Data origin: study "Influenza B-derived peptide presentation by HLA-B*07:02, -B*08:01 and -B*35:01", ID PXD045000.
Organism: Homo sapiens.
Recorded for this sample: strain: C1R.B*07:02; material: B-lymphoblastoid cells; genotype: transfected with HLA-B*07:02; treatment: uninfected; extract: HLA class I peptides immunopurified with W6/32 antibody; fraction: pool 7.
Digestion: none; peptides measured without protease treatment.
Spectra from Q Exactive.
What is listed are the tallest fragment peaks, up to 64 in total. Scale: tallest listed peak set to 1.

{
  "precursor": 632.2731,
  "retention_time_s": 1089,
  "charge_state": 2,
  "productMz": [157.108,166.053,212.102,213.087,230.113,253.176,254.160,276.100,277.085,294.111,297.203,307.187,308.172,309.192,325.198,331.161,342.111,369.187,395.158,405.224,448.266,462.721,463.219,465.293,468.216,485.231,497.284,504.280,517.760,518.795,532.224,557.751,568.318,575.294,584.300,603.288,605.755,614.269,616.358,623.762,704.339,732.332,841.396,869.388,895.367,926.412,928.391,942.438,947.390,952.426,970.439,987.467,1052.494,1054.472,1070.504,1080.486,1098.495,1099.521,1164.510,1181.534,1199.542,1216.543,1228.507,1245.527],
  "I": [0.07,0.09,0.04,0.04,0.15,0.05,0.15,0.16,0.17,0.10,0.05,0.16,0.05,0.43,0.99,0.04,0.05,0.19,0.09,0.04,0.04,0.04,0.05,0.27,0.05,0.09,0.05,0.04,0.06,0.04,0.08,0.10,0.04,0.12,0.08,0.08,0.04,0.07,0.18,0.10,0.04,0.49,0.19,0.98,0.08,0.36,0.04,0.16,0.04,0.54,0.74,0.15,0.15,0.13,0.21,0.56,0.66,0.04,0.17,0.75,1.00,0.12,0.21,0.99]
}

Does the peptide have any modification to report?
Yes, oxidation on M10.

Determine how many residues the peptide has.
Residues: 10.

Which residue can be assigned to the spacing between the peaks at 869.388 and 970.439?
Difference 101.051, in line with threonine (T) (residue mass 101.048).

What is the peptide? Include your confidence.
{"RPDAYEHTQM(+15.99)": "secure"}

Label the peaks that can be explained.
166.053  y1
230.113  y2-CH4SO
254.160  b2
276.100  y2-H2O
277.085  y2-NH3
294.111  y2
331.161  y3-CH4SO
369.187  b3
395.158  y3
468.216  y4-CH4SO
532.224  y4
575.294  a5
603.288  b5
623.762  precursor-NH3++
704.339  a6
732.332  b6
841.396  a7
869.388  b7
895.367  y7
942.438  a8
952.426  b8-H2O
970.439  b8
1070.504  a9
1080.486  b9-H2O
1098.495  b9

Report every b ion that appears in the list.
b2, b3, b5, b6, b7, b8 and b9.

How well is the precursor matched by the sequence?
Against the calculated m/z of 632.2748, the error is -2.6 ppm.